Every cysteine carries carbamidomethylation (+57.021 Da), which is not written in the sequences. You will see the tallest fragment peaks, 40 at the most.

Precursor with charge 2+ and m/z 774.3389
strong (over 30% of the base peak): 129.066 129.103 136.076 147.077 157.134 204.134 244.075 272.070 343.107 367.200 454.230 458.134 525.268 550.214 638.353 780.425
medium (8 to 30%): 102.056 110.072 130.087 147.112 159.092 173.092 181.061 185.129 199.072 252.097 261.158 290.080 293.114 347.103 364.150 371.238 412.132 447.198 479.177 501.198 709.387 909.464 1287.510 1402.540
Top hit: ECADYEAAIASYGK
Chance of being right: 99%
Modifications: only the fixed ones
Theoretical neutral mass: 1546.6610 Da
Cleavages seen: 10 of 13
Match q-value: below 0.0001
From protein: Glucosamine-6-phosphate deaminase (nagB, A0A0B7GPS1)
Location: 117-130
Precursor neutral mass: 1546.663 Da
Stretches of unproven order: E1-C2, A3-Y5
Annotated peaks:
- 147.112: y1
- 204.134: y2
- 367.200: y3
- 454.230: y4
- 525.268: y5
- 638.353: y6
- 709.387: y7
- 780.425: y8
- 909.464: y9
- 290.080: b2
- 129.103: y1-H2O
- 130.087: y1-NH3
- 272.070: b2-H2O
- 343.107: b3-H2O
- 458.134: b4-H2O
- 102.056: a1
- 157.134: internal AI-CO
- 185.129: internal AI
- 293.114: internal YE
- 347.103: internal CAD
- 364.150: internal YEA
- 479.177: internal ADYE
- 136.076: imm(Y)

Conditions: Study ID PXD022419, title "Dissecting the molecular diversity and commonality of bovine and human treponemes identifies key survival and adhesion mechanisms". Conditions of this sample: material: cell pellet. Peptides were generated by digestion with trypsin. MS/MS acquired on Q Exactive.